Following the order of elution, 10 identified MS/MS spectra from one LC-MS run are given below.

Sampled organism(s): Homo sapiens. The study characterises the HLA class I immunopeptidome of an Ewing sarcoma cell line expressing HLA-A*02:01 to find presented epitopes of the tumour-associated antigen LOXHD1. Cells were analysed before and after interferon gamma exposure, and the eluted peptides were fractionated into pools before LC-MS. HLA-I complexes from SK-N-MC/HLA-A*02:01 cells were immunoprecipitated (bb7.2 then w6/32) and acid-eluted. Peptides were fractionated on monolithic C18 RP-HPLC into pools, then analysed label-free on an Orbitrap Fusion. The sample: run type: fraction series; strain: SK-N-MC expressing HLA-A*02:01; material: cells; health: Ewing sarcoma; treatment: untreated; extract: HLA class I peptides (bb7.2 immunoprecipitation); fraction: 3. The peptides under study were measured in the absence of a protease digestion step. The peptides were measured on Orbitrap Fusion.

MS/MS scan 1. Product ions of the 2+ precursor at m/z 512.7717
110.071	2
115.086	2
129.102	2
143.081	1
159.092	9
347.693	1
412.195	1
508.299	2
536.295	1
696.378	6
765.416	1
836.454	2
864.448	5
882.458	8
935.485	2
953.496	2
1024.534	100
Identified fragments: y5 (412.195), y8 (696.378), y9 (882.458), y10 (953.496), b2 (143.081), b9 (864.448), b10 (935.485), a2 (115.086), a9 (836.454), parent (1024.534), imm(H) (110.071), imm(W) (159.092)
Candidate: AAWGKVGGHAA
ID confidence: 99%
Bond coverage: 6 of 10
Organism: Bos taurus
Neutral mass: 1023.529 Da

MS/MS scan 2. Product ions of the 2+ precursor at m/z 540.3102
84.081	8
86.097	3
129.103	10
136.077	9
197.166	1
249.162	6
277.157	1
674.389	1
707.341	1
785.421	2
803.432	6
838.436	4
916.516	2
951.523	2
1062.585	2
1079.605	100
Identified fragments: y7 (838.436), y8 (951.523), parent (1079.605), imm(K-NH3) (84.081), imm(L/I) (86.097), imm(Y) (136.077)
Candidate: KIYSKQAEL
ID confidence: 90%
Bond coverage: 2 of 8
Neutral mass: 1078.606 Da

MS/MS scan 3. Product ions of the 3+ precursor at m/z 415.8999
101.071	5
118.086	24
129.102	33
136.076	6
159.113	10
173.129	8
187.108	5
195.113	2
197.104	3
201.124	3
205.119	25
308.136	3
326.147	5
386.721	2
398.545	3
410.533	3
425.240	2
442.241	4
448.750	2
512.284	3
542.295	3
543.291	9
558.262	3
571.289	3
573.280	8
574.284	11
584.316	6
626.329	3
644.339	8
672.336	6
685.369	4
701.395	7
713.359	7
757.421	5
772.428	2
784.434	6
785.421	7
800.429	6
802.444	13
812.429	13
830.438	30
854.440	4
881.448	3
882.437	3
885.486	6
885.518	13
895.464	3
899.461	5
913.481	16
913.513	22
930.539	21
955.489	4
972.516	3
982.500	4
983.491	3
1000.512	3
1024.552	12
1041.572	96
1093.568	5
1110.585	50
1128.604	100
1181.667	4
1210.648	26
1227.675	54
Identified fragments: y1 (118.086), y2 (205.119), b7 (800.429), b8 (913.513), b9 (1041.572), b10 (1128.604), y2-H2O (187.108), y8-H2O (899.461), b8-NH3^2 (448.750), b9-NH3 (1024.552), b9-H2O^2 (512.284), b10-H2O (1110.585), a7 (772.428), a8 (885.518), internal TV-CO (173.129), internal TV (201.124), internal VEGR (442.241), imm(Q) (101.071)
Candidate: KTVEGRELQSV
ID confidence: 90%
Bond coverage: 4 of 10
Organism: Homo sapiens
Neutral mass: 1244.678 Da

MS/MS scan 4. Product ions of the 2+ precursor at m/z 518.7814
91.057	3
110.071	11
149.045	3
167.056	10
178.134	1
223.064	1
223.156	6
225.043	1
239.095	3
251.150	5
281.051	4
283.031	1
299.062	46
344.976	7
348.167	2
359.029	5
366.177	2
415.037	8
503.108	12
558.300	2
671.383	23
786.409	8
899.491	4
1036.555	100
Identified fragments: y6 (671.383), y7 (786.409), y8 (899.491), b2 (251.150), b3 (366.177), b3-H2O (348.167), a2 (223.156), parent (1036.555), imm(H) (110.071)
Candidate: HLDPSQRAL
ID confidence: 90%
Bond coverage: 3 of 8
Neutral mass: 1035.548 Da

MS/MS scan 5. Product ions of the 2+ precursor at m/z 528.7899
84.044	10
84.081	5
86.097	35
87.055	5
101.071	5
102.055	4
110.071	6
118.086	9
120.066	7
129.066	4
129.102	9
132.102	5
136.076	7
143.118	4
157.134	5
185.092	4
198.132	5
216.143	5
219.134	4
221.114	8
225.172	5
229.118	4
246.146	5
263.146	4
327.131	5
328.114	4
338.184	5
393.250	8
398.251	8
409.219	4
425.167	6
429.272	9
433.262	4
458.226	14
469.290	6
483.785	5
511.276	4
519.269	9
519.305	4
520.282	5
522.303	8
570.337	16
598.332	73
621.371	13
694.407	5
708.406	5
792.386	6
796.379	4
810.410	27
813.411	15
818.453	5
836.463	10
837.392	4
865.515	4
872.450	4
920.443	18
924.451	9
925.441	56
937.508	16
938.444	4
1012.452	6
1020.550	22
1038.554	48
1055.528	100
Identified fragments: y1 (120.066), y2 (221.114), y8 (872.450), b4 (409.219), b5 (522.303), b6 (621.371), b7 (708.406), b8 (836.463), b9 (937.508), y1-H2O (102.055), b8-H2O (818.453), a2 (157.134), parent-NH3^2 (520.282), imm(Q-NH3) (84.044), imm(L/I) (86.097), imm(Q) (101.071), imm(H) (110.071)
Candidate: ALSHLVSQTT
ID confidence: 99%
Bond coverage: 7 of 9
Organism: Homo sapiens
Neutral mass: 1055.565 Da

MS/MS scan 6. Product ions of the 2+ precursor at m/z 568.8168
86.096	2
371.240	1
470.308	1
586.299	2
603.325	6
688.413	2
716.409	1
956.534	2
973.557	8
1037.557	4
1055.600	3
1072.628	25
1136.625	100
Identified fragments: b5 (603.325), b6 (716.409), y4-CH4SO (470.308), b5-NH3 (586.299), a6 (688.413), parent (1136.625), imm(L/I) (86.096)
Candidate: RLAFDIM[Oxidation]RV
ID confidence: 90%
Bond coverage: 2 of 8
Organism: Homo sapiens
Neutral mass: 1135.619 Da

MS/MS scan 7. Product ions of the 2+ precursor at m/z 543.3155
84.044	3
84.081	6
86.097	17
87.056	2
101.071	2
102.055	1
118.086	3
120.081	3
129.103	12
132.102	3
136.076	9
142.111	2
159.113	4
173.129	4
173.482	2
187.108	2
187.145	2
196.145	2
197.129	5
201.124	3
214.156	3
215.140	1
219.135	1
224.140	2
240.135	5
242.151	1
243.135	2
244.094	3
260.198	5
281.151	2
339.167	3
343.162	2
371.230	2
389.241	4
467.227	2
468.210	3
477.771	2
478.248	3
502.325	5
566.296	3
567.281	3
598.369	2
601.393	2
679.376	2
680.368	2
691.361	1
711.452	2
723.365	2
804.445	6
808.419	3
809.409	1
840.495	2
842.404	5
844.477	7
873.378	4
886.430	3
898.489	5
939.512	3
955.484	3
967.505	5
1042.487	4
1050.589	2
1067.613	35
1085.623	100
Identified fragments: y1 (132.102), y2 (260.198), y3 (389.241), y4 (502.325), y5 (601.393), y7 (844.477), b2 (242.151), b8^2 (477.771), y3-H2O (371.230), b2-H2O (224.140), b3-NH3 (339.167), b4-H2O (467.227), b4-NH3 (468.210), b5-H2O (566.296), b5-NH3 (567.281), b6-H2O (679.376), b6-NH3 (680.368), b7-H2O (808.419), b7-NH3 (809.409), a1 (101.071), a2 (214.156), parent (1085.623), internal NEV (343.162), imm(E-H2O) (84.044), imm(K-NH3) (84.081), imm(L/I) (86.097), imm(N) (87.056), imm(E) (102.055)
Candidate: QLNEVIEKL
ID confidence: 99%
Bond coverage: 6 of 8
Organism: Homo sapiens
Neutral mass: 1084.616 Da

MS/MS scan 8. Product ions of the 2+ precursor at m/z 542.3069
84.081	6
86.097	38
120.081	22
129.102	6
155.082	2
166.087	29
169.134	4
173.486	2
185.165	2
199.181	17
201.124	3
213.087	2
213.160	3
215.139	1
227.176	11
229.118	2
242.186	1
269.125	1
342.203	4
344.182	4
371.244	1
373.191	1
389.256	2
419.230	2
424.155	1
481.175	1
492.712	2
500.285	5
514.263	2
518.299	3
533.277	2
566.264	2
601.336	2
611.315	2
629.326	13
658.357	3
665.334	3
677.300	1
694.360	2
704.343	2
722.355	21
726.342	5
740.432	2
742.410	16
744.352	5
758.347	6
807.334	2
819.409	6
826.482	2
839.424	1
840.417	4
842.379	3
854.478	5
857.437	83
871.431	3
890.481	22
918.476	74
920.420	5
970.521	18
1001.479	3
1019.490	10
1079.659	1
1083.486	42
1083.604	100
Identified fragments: y3 (344.182), y4 (500.285), y5 (629.326), y6 (742.410), y7 (857.437), y8 (970.521), b2 (227.176), b3 (342.203), b6 (740.432), y2-H2O (229.118), y5-H2O (611.315), y7-H2O (839.424), y7-NH3 (840.417), a2 (199.181), parent (1083.604), internal DIER (514.263), imm(L/I) (86.097)
Candidate: ILDIERPDL
ID confidence: 99%
Bond coverage: 6 of 8
Organism: Homo sapiens
Neutral mass: 1082.599 Da
Looks chimeric with: KIFEM[Oxidation]GPVF [z=2] - y1 (166.087), b2 (242.186), b3 (389.256), y4 (419.230), b4 (518.299), y5 (566.264), b5 (665.334), b6 (722.355), b7 (819.409), y7 (842.379), b8 (918.476)

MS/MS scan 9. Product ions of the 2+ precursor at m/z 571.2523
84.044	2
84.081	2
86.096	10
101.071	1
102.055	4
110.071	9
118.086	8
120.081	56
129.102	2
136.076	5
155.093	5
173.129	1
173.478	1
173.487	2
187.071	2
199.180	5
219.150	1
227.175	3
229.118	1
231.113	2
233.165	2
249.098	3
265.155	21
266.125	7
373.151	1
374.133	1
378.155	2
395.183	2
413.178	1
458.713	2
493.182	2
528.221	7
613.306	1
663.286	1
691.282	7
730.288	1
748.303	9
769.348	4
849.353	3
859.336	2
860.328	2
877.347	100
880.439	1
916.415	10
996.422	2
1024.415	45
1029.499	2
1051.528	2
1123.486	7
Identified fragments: y1 (118.086), y2 (265.155), b2 (266.125), b4 (528.221), b5 (691.282), b6 (748.303), b7 (877.347), b8 (1024.415), b2-NH3 (249.098), b3-H2O (395.183), b6-H2O (730.288), b7-H2O (859.336), b7-NH3 (860.328), a5 (663.286), a7 (849.353), a8 (996.422), internal GE (187.071), imm(E-H2O) (84.044), imm(Q) (101.071), imm(E) (102.055), imm(H) (110.071), imm(F) (120.081), imm(Y) (136.076)
Candidate: HQFDYGEFV
ID confidence: 99%
Bond coverage: 6 of 8
Organism: Homo sapiens
Neutral mass: 1140.490 Da

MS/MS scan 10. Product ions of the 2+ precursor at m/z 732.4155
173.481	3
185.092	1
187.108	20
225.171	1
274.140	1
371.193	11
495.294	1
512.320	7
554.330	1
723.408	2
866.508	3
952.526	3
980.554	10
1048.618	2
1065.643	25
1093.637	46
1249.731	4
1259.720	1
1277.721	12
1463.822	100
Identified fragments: y2 (187.108), y3 (274.140), y4 (371.193), b4 (512.320), b8 (866.508), b10 (980.554), b11 (1093.637), b13 (1277.721), b4-NH3 (495.294), b13-H2O (1259.720), a11 (1065.643), a13 (1249.731), parent-H2O^2 (723.408), parent (1463.822), internal PS (185.092)
Candidate: RLLEPGSLGGIPSPA
ID confidence: 90%
Bond coverage: 6 of 14
Organism: Homo sapiens
Neutral mass: 1462.816 Da